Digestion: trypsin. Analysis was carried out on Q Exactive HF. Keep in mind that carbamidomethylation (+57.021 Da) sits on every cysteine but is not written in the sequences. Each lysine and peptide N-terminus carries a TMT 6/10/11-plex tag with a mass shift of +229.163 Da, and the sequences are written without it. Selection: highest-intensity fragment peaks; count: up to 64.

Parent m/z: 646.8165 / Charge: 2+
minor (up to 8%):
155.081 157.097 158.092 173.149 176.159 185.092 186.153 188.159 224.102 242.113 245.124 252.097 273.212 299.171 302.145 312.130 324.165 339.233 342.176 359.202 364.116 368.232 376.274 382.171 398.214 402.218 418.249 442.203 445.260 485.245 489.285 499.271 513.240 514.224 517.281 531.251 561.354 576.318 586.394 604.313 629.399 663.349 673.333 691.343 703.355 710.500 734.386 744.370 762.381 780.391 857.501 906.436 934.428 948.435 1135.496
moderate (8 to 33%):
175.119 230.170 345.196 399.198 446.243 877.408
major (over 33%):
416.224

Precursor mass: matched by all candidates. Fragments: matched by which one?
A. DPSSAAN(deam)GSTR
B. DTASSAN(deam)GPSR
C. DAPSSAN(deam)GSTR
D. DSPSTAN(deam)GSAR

B fits best. Count of matched b and y ions: 3 for A, 13 for B, 4 for C and 3 for D.

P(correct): 0.99
Peak annotations: 175.119 = y(1), 359.202 = y(3), 416.224 = y(4), 531.251 = y(5), 948.435 = y(10), 345.196 = b(1), 446.243 = b(2), 517.281 = b(3), 604.313 = b(4), 691.343 = b(5), 762.381 = b(6), 877.408 = b(7), 934.428 = b(8), 158.092 = y(1)-NH3, 245.124 = y(2)-NH3, 342.176 = y(3)-NH3, 398.214 = y(4)-H2O, 399.198 = y(4)-NH3, 513.240 = y(5)-H2O, 514.224 = y(5)-NH3, 499.271 = b(3)-H2O, 673.333 = b(5)-H2O, 744.370 = b(6)-H2O, 418.249 = a(2), 489.285 = a(3), 576.318 = a(4), 663.349 = a(5), 734.386 = a(6), 906.436 = a(8), 155.081 = int(GP), 157.097 = int(PS-CO), 185.092 = int(PS), 224.102 = int(GPS-H2O), 242.113 = int(GPS), 230.170 = intact tag